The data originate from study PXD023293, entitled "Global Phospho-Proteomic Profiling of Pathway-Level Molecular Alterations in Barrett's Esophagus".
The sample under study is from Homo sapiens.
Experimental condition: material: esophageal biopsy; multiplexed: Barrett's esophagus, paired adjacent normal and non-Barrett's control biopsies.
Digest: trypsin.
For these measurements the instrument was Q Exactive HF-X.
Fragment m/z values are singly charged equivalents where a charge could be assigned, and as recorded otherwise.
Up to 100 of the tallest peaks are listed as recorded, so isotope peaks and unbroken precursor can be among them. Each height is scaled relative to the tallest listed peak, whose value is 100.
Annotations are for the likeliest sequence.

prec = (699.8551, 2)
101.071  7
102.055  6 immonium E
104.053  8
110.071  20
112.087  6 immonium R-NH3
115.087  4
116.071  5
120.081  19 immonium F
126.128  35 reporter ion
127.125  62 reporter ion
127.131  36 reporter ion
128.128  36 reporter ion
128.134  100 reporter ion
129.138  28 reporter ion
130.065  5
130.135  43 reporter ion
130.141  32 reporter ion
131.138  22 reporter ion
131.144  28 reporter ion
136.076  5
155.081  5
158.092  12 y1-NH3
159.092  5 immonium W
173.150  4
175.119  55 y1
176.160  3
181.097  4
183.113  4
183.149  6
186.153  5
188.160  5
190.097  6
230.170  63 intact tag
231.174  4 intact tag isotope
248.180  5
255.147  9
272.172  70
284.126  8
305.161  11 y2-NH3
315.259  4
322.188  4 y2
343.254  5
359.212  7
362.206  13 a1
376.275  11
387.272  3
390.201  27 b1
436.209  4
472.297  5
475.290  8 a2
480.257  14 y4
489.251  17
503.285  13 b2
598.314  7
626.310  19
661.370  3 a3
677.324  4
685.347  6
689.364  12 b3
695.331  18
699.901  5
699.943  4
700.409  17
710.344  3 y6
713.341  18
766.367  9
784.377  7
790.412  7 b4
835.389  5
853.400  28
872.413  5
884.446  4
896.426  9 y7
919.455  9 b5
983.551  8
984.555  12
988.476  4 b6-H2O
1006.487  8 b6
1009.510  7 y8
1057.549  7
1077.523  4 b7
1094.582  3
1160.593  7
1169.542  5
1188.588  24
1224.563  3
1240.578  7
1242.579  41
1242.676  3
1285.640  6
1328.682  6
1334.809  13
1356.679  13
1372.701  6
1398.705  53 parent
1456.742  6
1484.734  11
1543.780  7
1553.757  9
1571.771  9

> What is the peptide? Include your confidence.
1. (tmt)-C(cam)IWTESAFR [99%]

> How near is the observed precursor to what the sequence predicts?
Using the theoretical m/z of 699.8555, one obtains an error of -0.6 ppm.